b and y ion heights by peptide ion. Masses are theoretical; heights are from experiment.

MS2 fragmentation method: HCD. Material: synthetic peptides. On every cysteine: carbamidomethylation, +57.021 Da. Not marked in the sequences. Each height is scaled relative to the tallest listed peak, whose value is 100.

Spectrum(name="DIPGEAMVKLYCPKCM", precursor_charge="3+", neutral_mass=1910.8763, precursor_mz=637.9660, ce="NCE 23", mass=[229.118, 700.831, 793.864, 842.390], rel_int=[21, 4, 11, 100], ann=["b_2", "y_11++", "y_13++", "y_14++"])

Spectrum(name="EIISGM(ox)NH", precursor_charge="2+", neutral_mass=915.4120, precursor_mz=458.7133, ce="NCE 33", mass=[156.077, 243.134, 270.120, 337.650, 417.155, 474.177, 561.209, 674.293], rel_int=[22, 21, 18, 5, 5, 28, 100, 35], ann=["y_1", "b_2", "y_2", "y_6++", "y_3", "y_4", "y_5", "y_6"])

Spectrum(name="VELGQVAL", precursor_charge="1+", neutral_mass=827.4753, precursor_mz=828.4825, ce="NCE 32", mass=[132.102, 203.139, 229.118, 302.207, 342.202, 399.224, 430.266, 487.287, 527.282, 600.372, 626.351, 697.388], rel_int=[3, 9, 100, 7, 41, 29, 6, 5, 87, 5, 36, 10], ann=["y_1", "y_2", "b_2", "y_3", "b_3", "b_4", "y_4", "y_5", "b_5", "y_6", "b_6", "b_7"])

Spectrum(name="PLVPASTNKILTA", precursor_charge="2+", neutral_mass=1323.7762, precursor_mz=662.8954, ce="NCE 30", mass=[191.103, 211.144, 304.187, 310.213, 454.764, 478.302, 508.293, 511.306, 545.366, 557.827, 567.848, 659.409, 760.456, 847.488, 908.520, 918.525, 1015.578, 1021.604, 1114.647, 1134.688], rel_int=[7, 100, 1, 41, 2, 1, 14, 4, 1, 6, 2, 2, 1, 3, 4, 3, 48, 3, 4, 2], ann=["y_2", "b_2", "y_3", "b_3", "b_9++", "b_5", "y_10++", "b_10++", "y_5", "y_11++", "b_11++", "y_6", "y_7", "y_8", "b_9", "y_9", "y_10", "b_10", "y_11", "b_11"])

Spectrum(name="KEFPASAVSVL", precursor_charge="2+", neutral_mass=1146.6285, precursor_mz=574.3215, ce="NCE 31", mass=[132.102, 231.170, 258.145, 366.190, 405.213, 459.240, 573.303, 660.335, 731.372, 830.441, 917.473, 1016.541], rel_int=[45, 28, 8, 9, 29, 16, 21, 39, 100, 48, 59, 19], ann=["y_1", "y_2", "b_2", "b_7++", "b_3", "b_9++", "b_5", "b_6", "b_7", "b_8", "b_9", "b_10"])

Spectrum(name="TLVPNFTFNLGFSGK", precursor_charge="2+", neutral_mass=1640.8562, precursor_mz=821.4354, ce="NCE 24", mass=[215.139, 291.166, 314.207, 495.256, 608.340, 664.835, 714.370, 722.383, 869.452, 970.499, 1117.568, 1231.611, 1328.663, 1427.732], rel_int=[43, 2, 12, 4, 1, 100, 15, 2, 4, 7, 5, 3, 43, 2], ann=["b_2", "y_3", "b_3", "y_5", "y_6", "y_12++", "y_13++", "y_7", "y_8", "y_9", "y_10", "y_11", "y_12", "y_13"])

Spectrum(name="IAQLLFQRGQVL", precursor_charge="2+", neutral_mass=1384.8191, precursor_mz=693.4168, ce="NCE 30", mass=[185.128, 231.170, 313.187, 426.271, 539.355, 572.352, 578.335, 700.410, 847.478, 960.562, 970.583, 1027.605, 1073.647, 1155.663, 1201.705, 1272.742], rel_int=[18, 18, 99, 42, 9, 12, 11, 24, 100, 82, 6, 4, 48, 23, 9, 8], ann=["b_2", "y_2", "b_3", "b_4", "b_5", "y_5", "b_10++", "y_6", "y_7", "y_8", "b_8", "b_9", "y_9", "b_10", "y_10", "y_11"])

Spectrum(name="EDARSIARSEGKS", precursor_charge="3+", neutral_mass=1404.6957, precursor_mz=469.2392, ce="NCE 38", mass=[106.050, 234.145, 245.077, 291.166, 450.238, 467.751, 472.215, 493.754, 558.276, 581.320, 586.786, 638.834, 650.834, 672.331, 734.379, 743.368], rel_int=[77, 7, 9, 5, 22, 4, 7, 12, 58, 7, 100, 12, 55, 6, 4, 4], ann=["y_1", "y_2", "b_2", "y_3", "b_8++", "y_9++", "b_4", "b_9++", "b_10++", "y_11++", "b_11++", "y_12++", "b_12++", "b_6", "y_7", "b_7"])